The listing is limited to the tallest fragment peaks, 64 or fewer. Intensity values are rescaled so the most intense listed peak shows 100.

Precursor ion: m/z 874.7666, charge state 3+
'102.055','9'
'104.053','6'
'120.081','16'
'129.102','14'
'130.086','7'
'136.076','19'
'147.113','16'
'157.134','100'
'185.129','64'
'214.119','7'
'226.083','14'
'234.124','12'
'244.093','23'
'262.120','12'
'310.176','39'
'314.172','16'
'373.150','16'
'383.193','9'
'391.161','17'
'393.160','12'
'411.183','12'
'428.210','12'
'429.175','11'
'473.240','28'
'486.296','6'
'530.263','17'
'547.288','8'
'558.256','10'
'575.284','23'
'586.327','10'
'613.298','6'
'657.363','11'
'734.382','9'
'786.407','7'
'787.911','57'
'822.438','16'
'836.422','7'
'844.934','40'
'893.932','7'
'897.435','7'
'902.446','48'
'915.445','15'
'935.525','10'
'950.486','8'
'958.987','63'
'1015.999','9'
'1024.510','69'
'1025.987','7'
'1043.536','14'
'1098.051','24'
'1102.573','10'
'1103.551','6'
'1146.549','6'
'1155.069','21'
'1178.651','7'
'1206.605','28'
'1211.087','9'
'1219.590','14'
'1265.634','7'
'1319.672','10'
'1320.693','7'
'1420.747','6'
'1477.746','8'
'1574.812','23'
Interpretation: ALENFMLDNPGTIYKEEALYYK
Match probability: 99%
PTMs: none; Calculated monoisotopic mass: 2621.2723 Da; Error: +2.1 ppm; Matched intensity: 88%; Bond coverage: 20 of 21; Precursor neutral mass: 2621.278 Da; Stretches of unproven order: A1-L2
Annotation:
immonium E: 102.06
immonium M: 104.05
immonium F: 120.08
y1-H2O: 129.10
y1-NH3: 130.09
immonium Y: 136.08
y1: 147.11
a2: 157.13
b2: 185.13
int(EN-H2O): 226.08
int(NF-CO): 234.12
int(EN): 244.09
int(NF): 262.12
y2: 310.18
b3: 314.17
int(ENF-H2O): 373.15
int(ENF): 391.16
int(NFM): 393.16
b4-NH3: 411.18
b4: 428.21
y3: 473.24
a5: 547.29
b5-NH3: 558.26
b5: 575.28
y4: 586.33
y5: 657.36
y6: 786.41
y13^2: 787.91
y14-NH3^2: 836.42
y14^2: 844.93
y15-NH3^2: 893.93
y7-H2O: 897.44
y15^2: 902.45
y7: 915.45
y16-NH3^2: 950.49
y16^2: 958.99
y17-NH3^2: 1016.00
y17^2: 1024.51
y8: 1043.54
y18^2: 1098.05
y19-NH3^2: 1146.55
y19^2: 1155.07
y9: 1206.61
y20-NH3^2: 1211.09
y20^2: 1219.59
y10: 1319.67
y11: 1420.75
y12: 1477.75
y13: 1574.81

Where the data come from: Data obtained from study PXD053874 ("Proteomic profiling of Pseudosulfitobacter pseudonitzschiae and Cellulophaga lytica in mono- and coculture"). The study's record names Cellulophaga lytica and Pseudosulfitobacter pseudonitzschiae. Digestion was done with trypsin. How were the spectra acquired? On Orbitrap Exploris 480, using HCD.